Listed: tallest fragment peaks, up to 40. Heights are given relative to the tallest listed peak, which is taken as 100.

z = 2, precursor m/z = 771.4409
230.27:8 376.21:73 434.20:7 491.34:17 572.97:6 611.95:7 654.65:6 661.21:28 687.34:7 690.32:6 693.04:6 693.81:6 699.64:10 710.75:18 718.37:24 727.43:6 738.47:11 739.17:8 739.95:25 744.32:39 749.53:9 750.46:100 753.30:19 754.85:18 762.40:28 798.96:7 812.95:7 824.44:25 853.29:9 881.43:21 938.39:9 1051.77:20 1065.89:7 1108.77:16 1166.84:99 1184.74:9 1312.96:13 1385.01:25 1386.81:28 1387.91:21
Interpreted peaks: y1 at 376.21 | b2 at 434.20 | y2 or b3 at 491.34 | y4 at 661.21 | a5 at 690.32 | b5 at 718.37 | p-H2O^2 at 762.40 | y5 at 824.44 | b6 at 881.43 | b7 at 938.39 | y7 or b8 at 1051.77 | y8 at 1108.77 | b9 at 1166.84
Interpretation: [TMT6plex]-GFGGK[Acetyl]YGIDK[TMT6plex]
Est. probability: 0.99
Molecular formula: C66[13C]8H114N14[15N]2O19; Calculated mass: 1540.8655 Da; Share of listed intensity explained: 46%; Bonds covered: 5 of 9; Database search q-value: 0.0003; Organism: Homo sapiens; Neutral mass: 1540.867 Da; Residues whose order the peaks leave open: G1-F2, G3-K5, I8-D9

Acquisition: The sample comes from Homo sapiens. Paired high grade serous ovarian cancer cell lines taken from three patients before and after acquiring platinum resistance were treated with carboplatin (8 and 24 hours) or vehicle, in biological triplicate, and profiled by multiomics to find pathways linked to resistance. These runs are the acetylome of the cell lines, multiplexed as six TMT-10plex groups, each with a pooled bridge channel. Enzyme used for proteolysis: trypsin. Mass spectrometer: Orbitrap Fusion. Fragmentation method: CID. Fragment masses are of low resolution, good to about 0.5 m/z.